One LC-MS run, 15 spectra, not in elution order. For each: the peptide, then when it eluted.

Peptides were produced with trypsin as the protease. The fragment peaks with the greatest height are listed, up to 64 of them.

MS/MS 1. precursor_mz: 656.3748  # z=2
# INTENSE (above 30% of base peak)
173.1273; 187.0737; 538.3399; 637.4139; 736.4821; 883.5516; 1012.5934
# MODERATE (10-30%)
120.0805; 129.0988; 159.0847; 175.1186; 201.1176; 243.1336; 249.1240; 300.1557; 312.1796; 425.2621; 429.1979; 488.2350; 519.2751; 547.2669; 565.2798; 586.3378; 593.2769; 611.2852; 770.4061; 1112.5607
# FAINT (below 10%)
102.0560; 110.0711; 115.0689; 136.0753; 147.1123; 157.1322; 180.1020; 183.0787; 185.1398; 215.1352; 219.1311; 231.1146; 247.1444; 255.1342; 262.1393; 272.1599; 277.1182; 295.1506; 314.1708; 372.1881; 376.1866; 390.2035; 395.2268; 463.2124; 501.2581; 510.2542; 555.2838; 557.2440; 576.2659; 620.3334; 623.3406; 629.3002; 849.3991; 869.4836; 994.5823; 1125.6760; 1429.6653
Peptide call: DALEFVVLLHR
Estimated probability: 99%
Competing matches: none in contention
Peak identities: y1 +R 175.1186, y2 +H 312.1796, y3 +L 425.2621, y5 +VL 637.4139, y6 +V 736.4821, y7 +F 883.5516, y8 +E 1012.5934, y9 +L 1125.6760, b2 +DA 187.0737, b3 +L 300.1557, b4 +E 429.1979, b5 +F 576.2659, y2-NH3 295.1506, y8-H2O 994.5823, b8-H2O 869.4836, a3 272.1599, int LE 243.1336, int FV 247.1444, int EF-CO 249.1240, int EF 277.1182, int ALE 314.1708, int EFV 376.1866, int LEF 390.2035, imm(E) 102.0560, imm(H) 110.0711, imm(F) 120.0805
RT: 59.0 min

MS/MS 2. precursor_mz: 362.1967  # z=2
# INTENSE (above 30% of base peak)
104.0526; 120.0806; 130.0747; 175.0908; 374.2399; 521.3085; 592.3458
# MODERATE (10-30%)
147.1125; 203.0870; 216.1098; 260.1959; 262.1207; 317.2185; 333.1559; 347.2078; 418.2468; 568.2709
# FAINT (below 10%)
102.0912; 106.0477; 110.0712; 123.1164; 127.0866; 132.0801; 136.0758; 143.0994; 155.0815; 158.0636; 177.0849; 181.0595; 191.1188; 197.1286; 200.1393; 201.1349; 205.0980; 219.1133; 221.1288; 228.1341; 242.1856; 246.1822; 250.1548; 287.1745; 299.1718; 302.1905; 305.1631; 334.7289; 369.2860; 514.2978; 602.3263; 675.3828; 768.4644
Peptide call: MAFGGLK
Estimated probability: 99%
Competing matches: none in contention
Peak identities: y1 +K 147.1125, y2 +L 260.1959, y3 +G 317.2185, y4 +G 374.2399, y5 +F 521.3085, y6 +A 592.3458, b2 +MA 203.0870, y2-H2O 242.1856, a2 175.0908, int AF-CO 191.1188, int FG 205.0980, int AF 219.1133, int GGL 228.1341, int FGG 262.1207, int AFGG 333.1559, imm(M) 104.0526, imm(F) 120.0806
RT: 21.1 min

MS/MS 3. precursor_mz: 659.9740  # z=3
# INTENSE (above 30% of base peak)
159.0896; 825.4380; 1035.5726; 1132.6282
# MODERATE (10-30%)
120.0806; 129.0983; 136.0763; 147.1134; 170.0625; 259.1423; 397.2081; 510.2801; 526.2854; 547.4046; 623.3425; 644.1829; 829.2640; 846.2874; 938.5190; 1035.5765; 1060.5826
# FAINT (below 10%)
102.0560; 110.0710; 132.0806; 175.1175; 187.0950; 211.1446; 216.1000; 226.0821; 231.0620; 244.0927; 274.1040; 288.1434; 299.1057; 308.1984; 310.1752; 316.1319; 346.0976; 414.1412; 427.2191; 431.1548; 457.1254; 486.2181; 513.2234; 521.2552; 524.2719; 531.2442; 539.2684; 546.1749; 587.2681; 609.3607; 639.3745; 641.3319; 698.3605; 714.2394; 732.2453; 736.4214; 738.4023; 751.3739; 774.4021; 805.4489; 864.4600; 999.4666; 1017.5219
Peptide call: WEDDDANPPLSEVISYK
Estimated probability: 99%
Competing matches: none in contention
Peak identities: y1 +K 147.1134, y2 +Y 310.1752, y3 +S 397.2081, y5 +VI 609.3607, y6 +E 738.4023, y7 +S 825.4380, y8 +L 938.5190, y9 +P 1035.5726, y10 +P 1132.6282, b2 +WE 316.1319, b3 +D 431.1548, b4 +D 546.1749, b6 +DA 732.2453, b7 +N 846.2874, b6-H2O 714.2394, b7-NH3 829.2640, int PL 211.1446, int DD 231.0620, int PPL 308.1984, int PLSE 427.2191, int PPLSE 524.2719, int PLSEV 526.2854, int PPLSEV 623.3425, int PLSEVI 639.3745, imm(E) 102.0560, imm(Y) 136.0763, imm(W) 159.0896
RT: 48.5 min

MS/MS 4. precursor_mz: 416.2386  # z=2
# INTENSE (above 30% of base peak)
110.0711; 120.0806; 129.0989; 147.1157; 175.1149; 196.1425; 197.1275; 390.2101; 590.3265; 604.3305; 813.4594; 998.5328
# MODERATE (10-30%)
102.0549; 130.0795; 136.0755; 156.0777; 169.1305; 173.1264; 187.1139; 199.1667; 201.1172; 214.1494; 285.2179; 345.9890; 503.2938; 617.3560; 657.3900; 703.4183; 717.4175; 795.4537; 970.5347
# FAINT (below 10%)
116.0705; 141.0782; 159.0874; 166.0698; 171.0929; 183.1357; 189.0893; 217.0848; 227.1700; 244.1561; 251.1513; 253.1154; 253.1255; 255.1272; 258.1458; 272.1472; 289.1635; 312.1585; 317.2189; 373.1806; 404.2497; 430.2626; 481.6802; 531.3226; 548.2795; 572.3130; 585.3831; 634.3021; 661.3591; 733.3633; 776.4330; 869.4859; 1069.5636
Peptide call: QLSLTNR
Estimated probability: 99%
Competing matches: none in contention
Peak identities: y2 +NR 289.1635, y3 +T 390.2101, y4 +L 503.2938, y5 +S 590.3265, y3-NH3 373.1806, y5-H2O 572.3130, b3-NH3 312.1585
RT: 7.6 min

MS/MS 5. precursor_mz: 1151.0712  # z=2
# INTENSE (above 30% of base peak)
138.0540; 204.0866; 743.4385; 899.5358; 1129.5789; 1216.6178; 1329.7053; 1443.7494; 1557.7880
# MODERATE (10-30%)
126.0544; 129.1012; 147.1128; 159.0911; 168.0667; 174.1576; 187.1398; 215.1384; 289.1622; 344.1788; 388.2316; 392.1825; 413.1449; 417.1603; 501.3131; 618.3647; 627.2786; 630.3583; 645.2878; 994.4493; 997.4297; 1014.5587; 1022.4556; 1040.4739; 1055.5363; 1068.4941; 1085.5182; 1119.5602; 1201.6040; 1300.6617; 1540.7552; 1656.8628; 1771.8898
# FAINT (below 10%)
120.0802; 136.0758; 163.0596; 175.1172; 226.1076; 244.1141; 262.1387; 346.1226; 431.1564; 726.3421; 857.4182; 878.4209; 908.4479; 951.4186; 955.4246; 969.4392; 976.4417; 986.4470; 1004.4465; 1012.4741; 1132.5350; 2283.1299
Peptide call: TLEWDVNNLSDEGVLDLVNR
Estimated probability: 99%
Competing matches: none in contention
Peak identities: y1 +R 175.1172, y2 +N 289.1622, y3 +V 388.2316, y4 +L 501.3131, y9 1014.5587, y10 +D 1129.5789, y11 +S 1216.6178, y12 +L 1329.7053, y13 +N 1443.7494, y14 +N 1557.7880, y15 +V 1656.8628, y16 +D 1771.8898, b2 +TL 215.1384, b3 +E 344.1788, b5 +WD 645.2878, b9 1085.5182, y14-NH3 1540.7552, b5-H2O 627.2786, b6-H2O 726.3421, b8-NH3 955.4246, b9-NH3 1068.4941, int EWD-H2O 413.1449, int EWD 431.1564, imm(W) 159.0911
RT: 72.3 min

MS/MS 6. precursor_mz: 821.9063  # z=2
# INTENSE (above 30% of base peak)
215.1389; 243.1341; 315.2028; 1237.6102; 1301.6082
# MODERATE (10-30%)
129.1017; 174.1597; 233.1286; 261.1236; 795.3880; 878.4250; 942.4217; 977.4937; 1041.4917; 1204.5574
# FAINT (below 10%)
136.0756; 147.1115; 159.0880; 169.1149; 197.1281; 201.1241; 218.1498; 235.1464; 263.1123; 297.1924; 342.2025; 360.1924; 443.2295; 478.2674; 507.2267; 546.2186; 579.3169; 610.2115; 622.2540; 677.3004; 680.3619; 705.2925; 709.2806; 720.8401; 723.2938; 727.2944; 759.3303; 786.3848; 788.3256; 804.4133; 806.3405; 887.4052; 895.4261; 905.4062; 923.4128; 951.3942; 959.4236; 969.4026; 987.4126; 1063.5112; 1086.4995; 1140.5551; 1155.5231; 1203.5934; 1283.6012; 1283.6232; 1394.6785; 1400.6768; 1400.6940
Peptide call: LEVPYVM[+15.9949]DTTYPAK
Estimated probability: 99%
Competing matches: none in contention
Peak identities: y1 +K 147.1115, y2 +A 218.1498, y3 +P 315.2028, y4 +Y 478.2674, y5 +T 579.3169, y6 +T 680.3619, y7 +D 795.3880, y8 +M[+15.9949] 942.4217, y9 +V 1041.4917, y10 +Y 1204.5574, y11 +P 1301.6082, y12 +V 1400.6768, b2 +LE 243.1341, b3 +V 342.2025, y1-H2O 129.1017, y2-NH3 201.1241, y3-H2O 297.1924, y8-CH4SO 878.4250, y9-CH4SO 977.4937, y10-CH4SO 1140.5551, y11-CH4SO 1237.6102, y11-H2O 1283.6012, a2 215.1389, int VP 197.1281, int PY-CO 233.1286, int PY 261.1236, int VPY 360.1924, int PYVM[+15.9949] 507.2267, int PYVM[+15.9949]D 622.2540, imm(Y) 136.0756
RT: 36.9 min

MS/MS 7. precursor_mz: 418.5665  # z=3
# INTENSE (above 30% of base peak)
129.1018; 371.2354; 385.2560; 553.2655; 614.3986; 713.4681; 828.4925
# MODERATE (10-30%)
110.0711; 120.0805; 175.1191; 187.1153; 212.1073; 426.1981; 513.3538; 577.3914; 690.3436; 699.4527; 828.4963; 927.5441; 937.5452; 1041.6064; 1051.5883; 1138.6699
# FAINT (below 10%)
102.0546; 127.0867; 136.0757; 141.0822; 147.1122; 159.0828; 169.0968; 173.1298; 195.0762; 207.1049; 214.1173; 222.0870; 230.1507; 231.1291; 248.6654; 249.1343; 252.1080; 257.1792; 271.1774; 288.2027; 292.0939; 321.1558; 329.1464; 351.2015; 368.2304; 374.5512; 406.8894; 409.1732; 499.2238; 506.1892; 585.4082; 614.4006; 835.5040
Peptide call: DPNVDVTKPLR
Estimated probability: 99%
Competing matches: none in contention
Peak identities: y1 +R 175.1191, y2 +L 288.2027, y3 +P 385.2560, y4 +K 513.3538, y4 2+ 257.1792, y5 +T 614.3986, y6 +V 713.4681, y7 +D 828.4925, y9 +NV 1041.6064, b4 426.1981, y2-NH3 271.1774, y3-NH3 368.2304, y4-NH3 2+ 248.6654, b2-H2O 195.0762, b4-NH3 409.1732, int NV 214.1173, int TK 230.1507, int NVD 329.1464
RT: 13.1 min

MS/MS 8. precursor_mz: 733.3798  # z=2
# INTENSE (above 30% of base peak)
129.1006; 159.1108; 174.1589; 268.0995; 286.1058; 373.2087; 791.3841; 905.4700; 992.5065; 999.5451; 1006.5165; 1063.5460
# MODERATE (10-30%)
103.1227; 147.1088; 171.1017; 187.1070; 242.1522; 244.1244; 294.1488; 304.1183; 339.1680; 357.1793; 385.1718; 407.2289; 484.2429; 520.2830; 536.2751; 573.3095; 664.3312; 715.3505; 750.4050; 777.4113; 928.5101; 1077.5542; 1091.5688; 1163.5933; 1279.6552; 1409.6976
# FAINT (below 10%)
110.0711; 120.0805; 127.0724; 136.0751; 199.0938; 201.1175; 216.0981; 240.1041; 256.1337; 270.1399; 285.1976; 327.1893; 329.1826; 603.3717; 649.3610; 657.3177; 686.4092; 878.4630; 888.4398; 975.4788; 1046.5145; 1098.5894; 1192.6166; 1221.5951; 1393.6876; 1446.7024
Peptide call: SVSTVSQLYQPEK
Estimated probability: 99%
Competing matches: none in contention
Peak identities: y3 +PEK 373.2087, y5 +YQ 664.3312, y6 +L 777.4113, y7 +Q 905.4700, y8 +S 992.5065, y9 +V 1091.5688, y10 +T 1192.6166, y11 +S 1279.6552, b2 +SV 187.1070, y1-H2O 129.1006, y4-NH3 484.2429, y7-NH3 888.4398, y8-NH3 975.4788, b4-H2O 357.1793, a2 159.1108, int SQL 329.1826, imm(Y) 136.0751
Probable co-eluting peptide: DSTVANQTLELM[+15.9949]K [z=2] - y2 294.1488, y3 407.2289, y4 536.2751, y5 649.3610, y6 750.4050, y7 878.4630, y9 1063.5460
RT: 20.4 min

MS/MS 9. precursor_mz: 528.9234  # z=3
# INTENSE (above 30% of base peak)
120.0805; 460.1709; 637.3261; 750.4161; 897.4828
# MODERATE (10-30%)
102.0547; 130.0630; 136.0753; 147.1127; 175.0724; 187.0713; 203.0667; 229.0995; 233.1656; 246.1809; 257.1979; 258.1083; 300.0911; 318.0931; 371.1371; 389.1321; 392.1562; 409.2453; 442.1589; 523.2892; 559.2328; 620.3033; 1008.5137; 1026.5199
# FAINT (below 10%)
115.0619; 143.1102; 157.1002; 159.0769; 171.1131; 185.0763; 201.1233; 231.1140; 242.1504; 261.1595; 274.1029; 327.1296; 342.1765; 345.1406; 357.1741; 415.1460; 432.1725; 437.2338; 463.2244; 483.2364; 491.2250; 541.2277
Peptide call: DSDAAVEFINNYVK
Estimated probability: 99%
Competing matches: none in contention
Peak identities: y1 +K 147.1127, y2 +V 246.1809, y3 +Y 409.2453, y4 +N 523.2892, y5 +N 637.3261, y6 +I 750.4161, y7 +F 897.4828, y8 +E 1026.5199, b2 +DS 203.0667, b3 +D 318.0931, b4 +A 389.1321, b5 +A 460.1709, b6 +V 559.2328, y5-NH3 620.3033, y8-H2O 1008.5137, b5-H2O 442.1589, b6-H2O 541.2277, a2 175.0724, a5 432.1725, int DA-CO 159.0769, int AV 171.1131, int DA 187.0713, int FI-CO 233.1656, int AAV 242.1504, int DAA 258.1083, int FI 261.1595, int SDA 274.1029, int INN 342.1765, int SDAA 345.1406, int DAAV 357.1741, int NNY 392.1562, int NNYV 491.2250, imm(E) 102.0547, imm(F) 120.0805, imm(Y) 136.0753
RT: 56.7 min

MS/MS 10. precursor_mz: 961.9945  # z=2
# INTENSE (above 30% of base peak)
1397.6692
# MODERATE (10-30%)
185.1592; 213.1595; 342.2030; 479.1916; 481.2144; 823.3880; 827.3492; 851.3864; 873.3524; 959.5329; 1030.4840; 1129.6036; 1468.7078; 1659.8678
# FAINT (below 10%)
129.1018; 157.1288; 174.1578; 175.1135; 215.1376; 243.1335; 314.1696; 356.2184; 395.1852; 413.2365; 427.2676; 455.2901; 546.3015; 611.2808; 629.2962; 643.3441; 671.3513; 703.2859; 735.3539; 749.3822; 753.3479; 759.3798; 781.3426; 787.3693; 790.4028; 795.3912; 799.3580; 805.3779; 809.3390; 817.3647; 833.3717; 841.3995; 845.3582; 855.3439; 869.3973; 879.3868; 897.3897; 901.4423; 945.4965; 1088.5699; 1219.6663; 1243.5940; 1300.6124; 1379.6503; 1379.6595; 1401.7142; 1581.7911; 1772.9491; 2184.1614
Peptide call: VIEIAPGNVETEFSYVR
Estimated probability: 99%
Competing matches: none in contention
Peak identities: y5 671.3513, y7 +TE 901.4423, y8 +E 1030.4840, y10 +NV 1243.5940, y11 +G 1300.6124, y12 +P 1397.6692, y13 +A 1468.7078, y14 +I 1581.7911, b2 +VI 213.1595, b3 +E 342.2030, b4 +I 455.2901, y12-H2O 1379.6595, int EIA 314.1696, int IEI 356.2184
RT: 51.9 min

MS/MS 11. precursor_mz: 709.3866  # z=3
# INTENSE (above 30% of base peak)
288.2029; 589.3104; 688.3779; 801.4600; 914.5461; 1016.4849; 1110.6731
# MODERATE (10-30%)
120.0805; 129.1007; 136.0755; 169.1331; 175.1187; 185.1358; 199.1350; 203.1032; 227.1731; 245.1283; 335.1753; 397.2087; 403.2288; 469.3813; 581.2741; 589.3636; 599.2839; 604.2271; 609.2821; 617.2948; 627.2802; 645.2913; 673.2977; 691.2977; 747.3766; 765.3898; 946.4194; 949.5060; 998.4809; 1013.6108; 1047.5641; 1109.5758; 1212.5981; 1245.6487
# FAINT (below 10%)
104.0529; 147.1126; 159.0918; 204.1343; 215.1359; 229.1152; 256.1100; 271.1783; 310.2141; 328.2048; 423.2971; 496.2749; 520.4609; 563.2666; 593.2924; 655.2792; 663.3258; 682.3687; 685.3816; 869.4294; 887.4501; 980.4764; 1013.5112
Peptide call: IATATNLDSEPVILVWDLR
Estimated probability: 99%
Competing matches: none in contention
Peak identities: y1 +R 175.1187, y2 +L 288.2029, y3 +D 403.2288, y4 +W 589.3104, y5 +V 688.3779, y6 +L 801.4600, y7 +I 914.5461, y8 +V 1013.6108, y9 +P 1110.6731, b7 685.3816, b9 +DS 887.4501, b10 +E 1016.4849, b12 +PV 1212.5981, y2-NH3 271.1783, b9-H2O 869.4294, b10-H2O 998.4809, int IL 227.1731, int PVI 310.2141, int PVIL 423.2971, imm(W) 159.0918
RT: 76.8 min

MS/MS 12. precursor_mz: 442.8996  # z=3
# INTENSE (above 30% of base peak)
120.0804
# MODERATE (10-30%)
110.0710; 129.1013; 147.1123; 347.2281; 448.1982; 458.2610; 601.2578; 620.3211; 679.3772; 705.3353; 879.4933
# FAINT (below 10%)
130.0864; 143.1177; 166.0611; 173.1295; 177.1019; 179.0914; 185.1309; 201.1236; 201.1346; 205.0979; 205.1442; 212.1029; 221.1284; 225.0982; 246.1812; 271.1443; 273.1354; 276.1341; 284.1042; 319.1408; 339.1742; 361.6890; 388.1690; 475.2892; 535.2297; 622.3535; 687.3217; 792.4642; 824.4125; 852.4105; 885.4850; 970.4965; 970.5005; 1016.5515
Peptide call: FYHSLGFQTVK
Estimated probability: 99%
Competing matches: none in contention
Peak identities: y1 +K 147.1123, y2 +V 246.1812, y3 +T 347.2281, y4 +Q 475.2892, y5 +F 622.3535, y6 +G 679.3772, y7 +L 792.4642, y8 +S 879.4933, y9 +H 1016.5515, b3 +FYH 448.1982, b4 +S 535.2297, b6 +LG 705.3353, b7 +F 852.4105, y1-H2O 129.1013, y1-NH3 130.0864, y4-NH3 458.2610, b6-H2O 687.3217, a7 824.4125, int SL-CO 173.1295, int GF-CO 177.1019, int SL 201.1236, int GF 205.0979, int HS 225.0982, int FQ 276.1341, imm(H) 110.0710, imm(F) 120.0804
RT: 22.7 min

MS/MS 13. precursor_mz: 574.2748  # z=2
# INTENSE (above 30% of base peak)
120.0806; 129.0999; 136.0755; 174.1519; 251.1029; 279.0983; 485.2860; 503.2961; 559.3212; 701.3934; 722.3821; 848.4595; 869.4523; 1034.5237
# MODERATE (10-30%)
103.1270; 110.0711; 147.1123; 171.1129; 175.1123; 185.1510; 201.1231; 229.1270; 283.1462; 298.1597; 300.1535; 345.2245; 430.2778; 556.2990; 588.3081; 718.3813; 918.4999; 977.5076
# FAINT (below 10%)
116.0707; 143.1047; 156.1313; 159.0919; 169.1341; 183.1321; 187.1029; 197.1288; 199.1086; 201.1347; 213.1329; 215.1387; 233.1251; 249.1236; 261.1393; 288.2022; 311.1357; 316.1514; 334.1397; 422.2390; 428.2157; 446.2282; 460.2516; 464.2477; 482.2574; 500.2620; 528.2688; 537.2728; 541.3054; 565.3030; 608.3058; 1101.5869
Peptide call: DYFYEAALR
Estimated probability: 99%
Competing matches: none in contention
Peak identities: y2 +LR 288.2022, y4 +AA 430.2778, y5 +E 559.3212, y6 +Y 722.3821, y7 +F 869.4523, b2 +DY 279.0983, y5-H2O 541.3054, a2 251.1029, imm(F) 120.0806, imm(Y) 136.0755
RT: 40.8 min

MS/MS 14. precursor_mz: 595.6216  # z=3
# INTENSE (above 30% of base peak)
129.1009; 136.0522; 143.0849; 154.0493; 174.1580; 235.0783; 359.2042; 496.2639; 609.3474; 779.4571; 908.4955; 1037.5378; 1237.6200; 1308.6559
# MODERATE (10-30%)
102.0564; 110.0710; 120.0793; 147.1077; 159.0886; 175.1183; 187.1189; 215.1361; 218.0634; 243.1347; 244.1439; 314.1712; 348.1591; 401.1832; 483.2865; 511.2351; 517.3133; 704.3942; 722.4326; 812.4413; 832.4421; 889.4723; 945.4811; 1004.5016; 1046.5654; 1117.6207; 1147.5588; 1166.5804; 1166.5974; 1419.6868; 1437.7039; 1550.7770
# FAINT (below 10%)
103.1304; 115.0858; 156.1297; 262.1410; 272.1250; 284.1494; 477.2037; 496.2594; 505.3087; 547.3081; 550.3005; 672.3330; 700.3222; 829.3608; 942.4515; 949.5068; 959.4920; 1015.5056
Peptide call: SM[+15.9949]IEAAEEEGLIHPSR
Estimated probability: 90%
Competing matches: SM[+15.9949]IEAAEEEGIIHPSR (5%)
I/L variants: identical fragment masses.
Peak identities (first sequence): y1 +R 175.1183, y3 +PS 359.2042, y4 +H 496.2639, y5 +I 609.3474, y6 +L 722.4326, y7 +G 779.4571, y8 +E 908.4955, y9 +E 1037.5378, y10 +E 1166.5804, y11 +A 1237.6200, y12 +A 1308.6559, y13 +E 1437.7039, y14 +I 1550.7770, b2 +SM[+15.9949] 235.0783, b3 +I 348.1591, b4 +E 477.2037, y2-H2O 244.1439, y13-H2O 1419.6868, int IE 243.1347, int EAA 272.1250, int IEA 314.1712, imm(E) 102.0564, imm(H) 110.0710
RT: 20.1 min

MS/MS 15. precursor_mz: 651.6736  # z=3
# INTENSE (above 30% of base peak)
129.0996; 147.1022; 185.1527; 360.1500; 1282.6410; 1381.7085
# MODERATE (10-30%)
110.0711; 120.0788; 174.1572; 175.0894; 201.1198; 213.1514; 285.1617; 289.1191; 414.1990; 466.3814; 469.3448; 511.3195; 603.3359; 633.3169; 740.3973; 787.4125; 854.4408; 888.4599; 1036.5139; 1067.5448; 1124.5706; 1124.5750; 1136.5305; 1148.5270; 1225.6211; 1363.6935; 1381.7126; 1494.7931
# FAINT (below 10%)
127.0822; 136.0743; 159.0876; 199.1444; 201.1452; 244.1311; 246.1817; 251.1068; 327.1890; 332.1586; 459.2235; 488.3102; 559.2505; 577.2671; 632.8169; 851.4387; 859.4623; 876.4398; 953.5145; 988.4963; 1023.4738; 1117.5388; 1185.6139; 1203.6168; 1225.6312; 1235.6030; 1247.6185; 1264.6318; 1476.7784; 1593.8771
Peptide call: SSNAVIVGTGNVNHDELVK
Estimated probability: 99%
Competing matches: none in contention
Peak identities: y2 +VK 246.1817, y4 +EL 488.3102, y5 +D 603.3359, y6 +H 740.3973, y7 +N 854.4408, y8 +V 953.5145, y9 +N 1067.5448, y10 +G 1124.5706, y11 +T 1225.6211, y12 +G 1282.6410, y13 +V 1381.7085, y14 +I 1494.7931, y15 +V 1593.8771, b3 +SSN 289.1191, b4 +A 360.1500, b5 +V 459.2235, y12-H2O 1264.6318, y12-H2O 2+ 632.8169, y12-NH3 2+ 633.3169, y13-H2O 1363.6935, y14-H2O 1476.7784, a4 332.1586, imm(H) 110.0711
RT: 18.5 min